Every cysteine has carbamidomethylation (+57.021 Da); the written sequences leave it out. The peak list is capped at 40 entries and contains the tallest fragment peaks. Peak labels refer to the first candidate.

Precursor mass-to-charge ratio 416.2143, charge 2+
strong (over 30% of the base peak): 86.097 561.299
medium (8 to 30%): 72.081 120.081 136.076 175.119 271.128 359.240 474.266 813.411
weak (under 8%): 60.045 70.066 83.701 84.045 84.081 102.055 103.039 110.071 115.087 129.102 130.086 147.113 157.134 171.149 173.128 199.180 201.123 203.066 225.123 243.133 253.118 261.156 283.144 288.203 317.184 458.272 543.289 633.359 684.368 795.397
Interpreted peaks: 175.12 = y1 +R, 359.24 = y3 +IA, 474.27 = y4 +D, 561.30 = y5 +S, 271.13 = b2 +[Acetyl]-DL, 543.29 = y5-H2O, 253.12 = b2-H2O, 243.13 = a2, 173.13 = internal-LS-CO, 201.12 = internal-LS, 203.07 = internal-SD, 60.05 = imm S, 86.10 = imm L/I
Ranking:
#1 [Acetyl]-DLSDIAR (prob. 85%)
#2 [Acetyl]-DISDIAR (prob. 5%)
The sequence fits with Ile and with Leu.
Modified residues: acetylation on the N-terminus | Elemental formula: C34H58N10O14 | Calculated mass: 830.4134 Da | Matched intensity: 63% | Residues the ladder does not order: D1-L2, I5-A6

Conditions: Source species: Arabidopsis thaliana. Conditions of this sample: strain: Col-0; material: root; treatment: biotin 150 µM, 1 h; extract: streptavidin pull-down of biotinylated proteins. Enzymatic digestion was performed using trypsin. Instrument = Q Exactive HF. The software merged each recognised isotope cluster into one peak at charge 1.